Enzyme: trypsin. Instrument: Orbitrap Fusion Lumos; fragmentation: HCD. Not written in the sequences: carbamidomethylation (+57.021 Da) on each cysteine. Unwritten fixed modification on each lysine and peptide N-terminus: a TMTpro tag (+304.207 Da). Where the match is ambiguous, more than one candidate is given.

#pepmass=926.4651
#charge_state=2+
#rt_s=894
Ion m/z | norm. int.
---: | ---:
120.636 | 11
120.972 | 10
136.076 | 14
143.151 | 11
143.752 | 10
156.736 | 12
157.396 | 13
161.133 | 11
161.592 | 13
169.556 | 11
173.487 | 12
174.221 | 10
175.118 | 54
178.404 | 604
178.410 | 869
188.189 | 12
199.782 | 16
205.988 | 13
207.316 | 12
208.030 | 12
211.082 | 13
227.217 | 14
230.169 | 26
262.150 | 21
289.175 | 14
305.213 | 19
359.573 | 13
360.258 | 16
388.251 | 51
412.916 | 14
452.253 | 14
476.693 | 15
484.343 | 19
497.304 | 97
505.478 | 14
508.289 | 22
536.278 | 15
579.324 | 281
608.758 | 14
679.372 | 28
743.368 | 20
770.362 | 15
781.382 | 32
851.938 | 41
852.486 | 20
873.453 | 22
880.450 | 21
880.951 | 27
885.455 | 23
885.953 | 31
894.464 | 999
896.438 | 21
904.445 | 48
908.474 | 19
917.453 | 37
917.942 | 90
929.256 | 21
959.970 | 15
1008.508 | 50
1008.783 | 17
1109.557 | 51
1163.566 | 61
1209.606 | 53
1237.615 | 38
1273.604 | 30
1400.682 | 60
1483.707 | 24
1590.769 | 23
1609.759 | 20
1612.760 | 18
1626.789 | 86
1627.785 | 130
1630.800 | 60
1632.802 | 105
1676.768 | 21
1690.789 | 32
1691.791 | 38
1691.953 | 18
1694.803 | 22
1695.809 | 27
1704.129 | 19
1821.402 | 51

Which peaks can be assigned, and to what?
175.118: y1+ +R, 508.289: y4+ +GLY, 579.324: y5+ +A, 781.382: y7+ +SD, 880.450: y8+ +V, 1008.508: y9+ +Q, 1109.557: y10+ +T, 1237.615: y11+ +Q, 1400.682: y12+ +Y, 452.253: b1+ +M[+15.9949], 743.368: b3+ +YQ, 1273.604: b8+, 679.372: b3-CH4SO+, 908.474: b5-CH4SO+, 1209.606: b8-CH4SO+, 894.464: prec-CH4SO++, 917.453: prec-H2O++, 917.942: prec-NH3++, 136.076: imm(Y), 305.213: tag ion

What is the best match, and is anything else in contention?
{"M[+15.9949]YQTQVSDAGLYR": "99%"}

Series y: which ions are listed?
y1, y4, y5, y7, y8, y9, y10, y11 and y12.

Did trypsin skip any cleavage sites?
No.

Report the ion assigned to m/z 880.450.
The peak at m/z 880.450 belongs to y8+, i.e. the last 8 residues (VSDAGLYR), charge 1+.

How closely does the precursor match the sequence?
Computed m/z 926.4651, giving 0.0 ppm error.